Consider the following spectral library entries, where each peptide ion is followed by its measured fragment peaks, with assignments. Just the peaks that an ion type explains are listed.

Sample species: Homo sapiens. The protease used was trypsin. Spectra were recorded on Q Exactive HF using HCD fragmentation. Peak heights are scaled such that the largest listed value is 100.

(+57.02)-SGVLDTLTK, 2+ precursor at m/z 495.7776
202.08 100 [b2]
72.08 98 [imm(V)]
86.10 84 [imm(L/I)]
117.07 80 [a1]
690.40 64 [y6]
184.07 54 [b2-H2O]
248.16 44 [y2]
129.10 43 [y1-H2O]
577.32 41 [y5]
462.29 30 [y4]
84.08 27 [imm(K-NH3)]
147.11 25 [y1]
74.06 20 [imm(T)]
330.17 20 [internal LDT]
789.47 19 [y7]
130.09 15 [y1-NH3]
312.15 14 [internal LDT-H2O]
301.15 14 [b3]
846.49 13 [y8]
174.09 13 [a2]
215.14 12 [internal TL]
361.24 11 [y3]
230.15 10 [y2-H2O]
273.16 10 [a3]
Conf.: probable, 90%